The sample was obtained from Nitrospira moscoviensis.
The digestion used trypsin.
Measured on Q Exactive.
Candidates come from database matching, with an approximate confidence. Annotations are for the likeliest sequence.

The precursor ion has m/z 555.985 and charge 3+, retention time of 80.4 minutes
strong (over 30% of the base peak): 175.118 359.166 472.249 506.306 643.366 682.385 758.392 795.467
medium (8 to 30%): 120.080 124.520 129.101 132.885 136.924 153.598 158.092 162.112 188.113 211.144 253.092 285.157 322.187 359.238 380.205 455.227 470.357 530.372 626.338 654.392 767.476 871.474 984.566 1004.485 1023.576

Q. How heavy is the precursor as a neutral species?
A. 1664.933 Da, the result of (m/z minus 1.00728) times 3.

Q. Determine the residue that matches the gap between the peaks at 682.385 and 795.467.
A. gap=113.082; residue=leucine or isoleucine (L/I); residue mass=113.084

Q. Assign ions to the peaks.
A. imm F at 120.080, y(1)-17 at 158.092, y(1) at 175.118, internal IP at 211.144, internal DH at 253.092, b(5)^2+ at 285.157, y(5)^2+ at 322.187, b(3) at 359.166, y(3) at 359.238, b(4)-17 at 455.227, b(4) at 472.249, y(4) at 506.306, y(5)-17 at 626.338, y(5) at 643.366, y(11)^2+ at 654.392, b(6) at 682.385, y(6) at 758.392, a(7) at 767.476, b(7) at 795.467, y(7) at 871.474, y(8) at 984.566, b(9) at 1023.576

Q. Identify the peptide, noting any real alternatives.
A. {"RSDIPLLIDHFLAR": "very high"}

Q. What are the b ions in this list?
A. b3, b4, b5, b6, b7 and b9.

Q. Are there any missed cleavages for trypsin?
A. Count: 1. Location: after R1.